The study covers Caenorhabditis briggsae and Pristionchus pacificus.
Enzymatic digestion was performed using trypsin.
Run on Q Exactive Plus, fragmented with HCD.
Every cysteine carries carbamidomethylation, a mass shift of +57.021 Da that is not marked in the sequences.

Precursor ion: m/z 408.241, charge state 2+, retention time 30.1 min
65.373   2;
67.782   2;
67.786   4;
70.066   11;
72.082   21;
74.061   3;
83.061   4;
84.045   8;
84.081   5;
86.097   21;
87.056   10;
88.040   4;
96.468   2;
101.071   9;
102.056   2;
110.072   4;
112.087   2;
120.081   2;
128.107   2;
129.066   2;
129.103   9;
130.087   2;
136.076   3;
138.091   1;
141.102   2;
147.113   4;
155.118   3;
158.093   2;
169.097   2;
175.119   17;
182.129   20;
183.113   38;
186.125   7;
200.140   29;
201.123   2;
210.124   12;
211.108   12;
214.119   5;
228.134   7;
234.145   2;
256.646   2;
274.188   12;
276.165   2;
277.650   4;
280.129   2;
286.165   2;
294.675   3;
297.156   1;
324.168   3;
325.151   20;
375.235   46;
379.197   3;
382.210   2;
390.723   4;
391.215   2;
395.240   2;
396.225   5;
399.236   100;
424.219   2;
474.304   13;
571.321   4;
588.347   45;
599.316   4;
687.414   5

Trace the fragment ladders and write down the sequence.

The neutral mass calculated from the precursor m/z 408.241 and charge 2+ is 814.467 Da.

The y ions, taken from the C-terminus, build up from water plus a proton (19.018):
y1 175.119: +156.101 = R
y2 274.188: +99.069 = V
y3 375.235: +101.047 = T
y4 474.304: +99.069 = V
y5 588.347: +114.043 = N
y6 687.414: +99.067 = V
From: last y ion; to: whole peptide (MH+); difference: 128.06 = Q

Answer: the peptide is QVNVTVR, with calculated mass 814.466 Da.

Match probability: 0.99
Fragment annotation: 72.082: Imm-V; 74.061: Imm-T; 84.045: Imm-Q-NH3; 87.056: Imm-N; 101.071: a1; 112.087: Imm-R-NH3; 158.093: y1-NH3; 175.119: y1; 183.113: internal-VT-H2O; 186.125: internal-VN-CO; 200.140: a2; 201.123: internal-VT; 210.124: b2-H2O; 211.108: b2-NH3; 214.119: internal-VN; 228.134: b2; 274.188: y2; 286.165: y5-NH3++; 294.675: y5++; 324.168: b3-H2O; 325.151: b3-NH3; 375.235: y3; 399.236: precursor-H2O++; 424.219: b4-NH3; 474.304: y4; 571.321: y5-NH3; 588.347: y5; 687.414: y6